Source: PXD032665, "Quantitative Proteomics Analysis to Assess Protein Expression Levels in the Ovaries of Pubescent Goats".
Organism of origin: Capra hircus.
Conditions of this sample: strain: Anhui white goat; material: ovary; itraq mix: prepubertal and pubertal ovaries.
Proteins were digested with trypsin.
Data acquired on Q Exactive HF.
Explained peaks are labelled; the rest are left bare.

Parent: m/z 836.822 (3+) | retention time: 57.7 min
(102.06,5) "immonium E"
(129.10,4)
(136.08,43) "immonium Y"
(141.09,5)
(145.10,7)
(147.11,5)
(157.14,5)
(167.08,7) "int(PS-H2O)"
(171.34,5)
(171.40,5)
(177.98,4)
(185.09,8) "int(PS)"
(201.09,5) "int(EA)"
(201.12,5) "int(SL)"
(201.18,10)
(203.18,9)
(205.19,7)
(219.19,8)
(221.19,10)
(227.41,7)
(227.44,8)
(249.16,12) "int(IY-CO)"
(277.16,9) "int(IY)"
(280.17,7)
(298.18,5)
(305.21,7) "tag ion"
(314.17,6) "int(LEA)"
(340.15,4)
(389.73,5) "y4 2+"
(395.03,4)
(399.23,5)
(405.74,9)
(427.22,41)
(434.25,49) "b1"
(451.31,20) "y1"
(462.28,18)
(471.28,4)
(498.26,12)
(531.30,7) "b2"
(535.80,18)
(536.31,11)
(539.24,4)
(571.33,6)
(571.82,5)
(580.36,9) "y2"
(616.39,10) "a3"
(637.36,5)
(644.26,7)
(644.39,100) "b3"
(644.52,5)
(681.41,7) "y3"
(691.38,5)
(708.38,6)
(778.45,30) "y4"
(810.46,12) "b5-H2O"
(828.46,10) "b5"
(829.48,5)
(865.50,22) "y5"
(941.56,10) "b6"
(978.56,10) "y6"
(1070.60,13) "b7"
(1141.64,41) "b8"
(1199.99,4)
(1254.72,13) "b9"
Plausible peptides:
1) (itraq8)-EPIPSLEAIYLLSPTEK(itraq8) (firm)
Modifications: an iTRAQ 8-plex tag on the N-terminus and an iTRAQ 8-plex tag on K17
Molecular formula: C102[13C]14H190N24[15N]2O34
Theoretical neutral mass: 2507.4348 Da
Bond coverage: 14 of 16